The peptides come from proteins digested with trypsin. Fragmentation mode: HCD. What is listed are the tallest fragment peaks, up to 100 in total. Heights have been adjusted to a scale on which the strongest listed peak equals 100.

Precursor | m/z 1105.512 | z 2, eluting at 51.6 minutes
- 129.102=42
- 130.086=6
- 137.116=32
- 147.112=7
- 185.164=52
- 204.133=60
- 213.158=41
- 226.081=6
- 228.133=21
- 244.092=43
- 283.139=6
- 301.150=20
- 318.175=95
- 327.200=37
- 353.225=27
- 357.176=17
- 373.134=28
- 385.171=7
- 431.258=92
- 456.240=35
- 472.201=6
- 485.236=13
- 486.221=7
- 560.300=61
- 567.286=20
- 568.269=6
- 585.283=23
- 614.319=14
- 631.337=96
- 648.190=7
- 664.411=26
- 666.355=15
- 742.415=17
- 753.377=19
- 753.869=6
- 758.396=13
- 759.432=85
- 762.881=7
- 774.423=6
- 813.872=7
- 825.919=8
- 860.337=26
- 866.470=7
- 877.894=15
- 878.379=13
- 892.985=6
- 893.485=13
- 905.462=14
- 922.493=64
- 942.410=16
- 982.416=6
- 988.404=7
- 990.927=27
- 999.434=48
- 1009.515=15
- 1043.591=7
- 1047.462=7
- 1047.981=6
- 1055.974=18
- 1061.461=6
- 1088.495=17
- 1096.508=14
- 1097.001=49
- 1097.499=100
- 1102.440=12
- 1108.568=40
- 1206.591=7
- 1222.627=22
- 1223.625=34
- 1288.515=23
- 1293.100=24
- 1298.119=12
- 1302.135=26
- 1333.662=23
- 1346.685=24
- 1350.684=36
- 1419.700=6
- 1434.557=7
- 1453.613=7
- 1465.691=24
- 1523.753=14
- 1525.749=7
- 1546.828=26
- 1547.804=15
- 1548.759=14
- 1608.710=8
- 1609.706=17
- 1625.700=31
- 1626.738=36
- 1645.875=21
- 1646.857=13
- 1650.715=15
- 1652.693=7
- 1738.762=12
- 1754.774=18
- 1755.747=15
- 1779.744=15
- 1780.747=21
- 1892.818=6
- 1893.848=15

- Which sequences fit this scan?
  VLNEEC[Carbamidomethyl]DQNWYKAELNGK (confidence 0.99)

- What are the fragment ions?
  147.112: y1; 204.133: y2; 318.175: y3; 431.258: y4; 560.300: y5; 631.337: y6; 759.432: y7; 922.493: y8; 1108.568: y9; 1222.627: y10; 1350.684: y11; 1465.691: y12; 1754.774: y14; 877.894: y14^2+; 942.410: y15^2+; 999.434: y16^2+; 1055.974: y17^2+; 213.158: b2; 327.200: b3; 456.240: b4; 585.283: b5; 860.337: b7; 988.404: b8; 1102.440: b9; 1288.515: b10; 1650.715: b13; 1779.744: b14; 1892.818: b15; 129.102: y1-18; 130.086: y1-17; 301.150: y3-17; 614.319: y6-17; 742.415: y7-17; 905.462: y8-17; 1333.662: y11-17; 1608.710: y13-17; 990.927: y16-17^2+; 1047.462: y17-17^2+; 1434.557: b11-17; 185.164: a2; 1096.508: precursor-18^2+; 1097.001: precursor-17^2+; 226.081: internal-NE-18; 228.133: internal-LN; 244.092: internal-NE; 357.176: internal-LNE; 373.134: internal-NEE; 1097.499: precursor-17^2+ 13C; 1780.747: b14 13C

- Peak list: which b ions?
  b2, b3, b4, b5, b7, b8, b9, b10, b13, b14 and b15.